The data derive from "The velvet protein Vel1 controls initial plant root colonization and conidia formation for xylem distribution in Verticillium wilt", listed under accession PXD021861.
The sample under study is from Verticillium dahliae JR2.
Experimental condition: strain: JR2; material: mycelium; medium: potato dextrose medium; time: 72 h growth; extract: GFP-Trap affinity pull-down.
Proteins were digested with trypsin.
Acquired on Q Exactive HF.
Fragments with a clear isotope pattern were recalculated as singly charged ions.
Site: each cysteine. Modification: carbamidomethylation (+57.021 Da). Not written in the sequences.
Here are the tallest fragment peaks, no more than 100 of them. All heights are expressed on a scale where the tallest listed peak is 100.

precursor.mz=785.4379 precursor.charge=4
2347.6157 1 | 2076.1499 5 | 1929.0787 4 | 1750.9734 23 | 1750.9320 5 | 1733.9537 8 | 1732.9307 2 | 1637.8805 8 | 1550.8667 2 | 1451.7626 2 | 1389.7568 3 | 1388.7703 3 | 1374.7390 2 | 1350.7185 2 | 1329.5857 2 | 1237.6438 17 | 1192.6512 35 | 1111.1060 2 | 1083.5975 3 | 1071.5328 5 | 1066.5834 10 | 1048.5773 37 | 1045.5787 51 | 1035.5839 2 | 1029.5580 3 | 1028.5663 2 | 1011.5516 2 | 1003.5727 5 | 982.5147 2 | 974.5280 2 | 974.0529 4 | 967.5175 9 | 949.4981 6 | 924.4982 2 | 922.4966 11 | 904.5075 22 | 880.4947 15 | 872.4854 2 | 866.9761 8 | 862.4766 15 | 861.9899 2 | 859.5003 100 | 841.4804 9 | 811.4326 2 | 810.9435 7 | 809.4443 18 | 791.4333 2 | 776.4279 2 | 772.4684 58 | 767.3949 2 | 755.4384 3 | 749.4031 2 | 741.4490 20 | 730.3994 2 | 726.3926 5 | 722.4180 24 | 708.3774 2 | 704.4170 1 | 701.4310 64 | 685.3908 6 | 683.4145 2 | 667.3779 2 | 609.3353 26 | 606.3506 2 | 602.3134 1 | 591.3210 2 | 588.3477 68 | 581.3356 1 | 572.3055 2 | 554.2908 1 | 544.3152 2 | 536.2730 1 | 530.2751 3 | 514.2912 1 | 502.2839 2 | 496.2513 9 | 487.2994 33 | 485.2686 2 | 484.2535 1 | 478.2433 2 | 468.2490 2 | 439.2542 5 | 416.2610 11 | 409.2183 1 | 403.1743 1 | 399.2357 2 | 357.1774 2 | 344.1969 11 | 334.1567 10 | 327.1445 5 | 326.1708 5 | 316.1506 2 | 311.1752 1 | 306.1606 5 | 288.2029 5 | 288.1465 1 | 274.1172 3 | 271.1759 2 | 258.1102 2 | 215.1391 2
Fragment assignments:
- LT internal, 215.1391
- QE internal, 258.1102
- y2-NH3, 271.1759
- WS internal, 274.1172
- y2, 288.2029
- FW-CO internal, 306.1606
- EVS internal, 316.1506
- FW internal, 334.1567
- PVF internal, 344.1969
- QEV internal, 357.1774
- y3-NH3, 399.2357
- ASHI internal, 409.2183
- y3, 416.2610
- b5-H2O, 478.2433
- VKQE internal, 485.2686
- y4, 487.2994
- b5, 496.2513
- y9-H2O²⁺, 514.2912
- PVFW internal, 530.2751
- y5, 588.3477
- b6-H2O, 591.3210
- b6, 609.3353
- y6-H2O, 683.4145
- y6, 701.4310
- b7-H2O, 704.4170
- b7, 722.4180
- b14²⁺, 726.3926
- y7-NH3, 755.4384
- y7, 772.4684
- b8-H2O, 791.4333
- b8, 809.4443
- b16-NH3²⁺, 810.9435
- y8-H2O, 841.4804
- y8, 859.5003
- b9-H2O, 862.4766
- b17-H2O²⁺, 866.9761
- b9, 880.4947
- b10-H2O, 949.4981
- b10, 967.5175
- b19²⁺, 974.0529
- y9-NH3, 1028.5663
- y9, 1045.5787
- b11-H2O, 1048.5773
- b11, 1066.5834
- y10, 1192.6512
- y12, 1388.7703
- b15, 1550.8667
- b16, 1637.8805
- b17-NH3, 1733.9537
- b17, 1750.9734
- b19-H2O, 1929.0787
- b20-H2O, 2076.1499
Sequence: TVASHIISASVKQEVSIPVFWSALTAQLR (99%)
Modified residues: none | Molecular formula: C143H232N38O41 | Calculated monoisotopic mass: 3137.7237 Da | Precursor mass error: -0.4 ppm | Measured neutral mass: 3137.722 Da | Order not fixed by the main ion series: T1-H5, K12-E14, P18-V19, L28-R29